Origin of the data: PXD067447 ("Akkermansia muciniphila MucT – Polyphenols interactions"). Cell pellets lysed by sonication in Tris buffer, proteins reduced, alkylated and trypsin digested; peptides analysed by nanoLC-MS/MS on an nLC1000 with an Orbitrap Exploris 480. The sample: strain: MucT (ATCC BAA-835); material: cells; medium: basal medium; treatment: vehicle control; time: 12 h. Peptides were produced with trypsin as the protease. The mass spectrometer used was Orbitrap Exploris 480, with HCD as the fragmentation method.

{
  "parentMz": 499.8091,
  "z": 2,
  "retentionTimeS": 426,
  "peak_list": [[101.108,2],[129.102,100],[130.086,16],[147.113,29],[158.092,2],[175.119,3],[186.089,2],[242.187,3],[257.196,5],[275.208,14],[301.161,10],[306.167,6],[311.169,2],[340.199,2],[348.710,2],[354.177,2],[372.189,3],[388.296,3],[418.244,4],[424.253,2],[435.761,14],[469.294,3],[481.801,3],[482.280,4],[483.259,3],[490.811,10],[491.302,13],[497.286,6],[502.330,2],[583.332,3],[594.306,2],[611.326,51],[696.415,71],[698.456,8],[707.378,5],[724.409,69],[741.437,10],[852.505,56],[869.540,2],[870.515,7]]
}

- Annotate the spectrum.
  129.102 y1-H2O+; 696.415 a7+; 724.409 b7+; 852.505 b8+; 611.326 b6+; 147.113 y1+; 130.086 y1-NH3+; 275.208 y2+; 301.161 b3+; 698.456 y6+; 306.167 b6++; 497.286 b5+; 257.196 y2-H2O+; 707.378 b7-NH3+; 418.244 b8-NH3++; 242.187 internal-IK; 583.332 a6+; 388.296 y3+; 311.169 internal-PVN; 101.108 Imm-K; 424.253 internal-PVNI; 502.330 y4+

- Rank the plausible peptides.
  SGRPVNIKK
Confidence in the match: 0.99

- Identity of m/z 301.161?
  m/z: 301.161 | Ion: b3+ | Description: the first 3 residues (SGR), charge 1+